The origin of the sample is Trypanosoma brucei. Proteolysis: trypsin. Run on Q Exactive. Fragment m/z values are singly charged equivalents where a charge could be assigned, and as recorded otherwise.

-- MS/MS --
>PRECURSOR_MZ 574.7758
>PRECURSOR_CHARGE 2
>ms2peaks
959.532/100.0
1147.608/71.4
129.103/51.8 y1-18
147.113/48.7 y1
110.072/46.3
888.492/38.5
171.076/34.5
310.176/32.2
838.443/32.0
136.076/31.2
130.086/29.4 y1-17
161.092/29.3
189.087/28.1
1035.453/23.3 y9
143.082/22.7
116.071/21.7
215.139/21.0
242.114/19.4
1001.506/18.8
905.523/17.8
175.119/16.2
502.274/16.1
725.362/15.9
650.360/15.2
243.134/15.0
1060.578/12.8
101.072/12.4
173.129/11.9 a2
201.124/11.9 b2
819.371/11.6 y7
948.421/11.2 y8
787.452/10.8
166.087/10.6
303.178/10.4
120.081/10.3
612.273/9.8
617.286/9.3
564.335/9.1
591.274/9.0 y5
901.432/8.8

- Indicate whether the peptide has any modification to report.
  None to report.

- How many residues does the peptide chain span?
  The peptide has 10 residues.

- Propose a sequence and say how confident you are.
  {"LSEDINSNEK": "confident"}

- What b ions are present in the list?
  b2.

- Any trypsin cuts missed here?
  None present.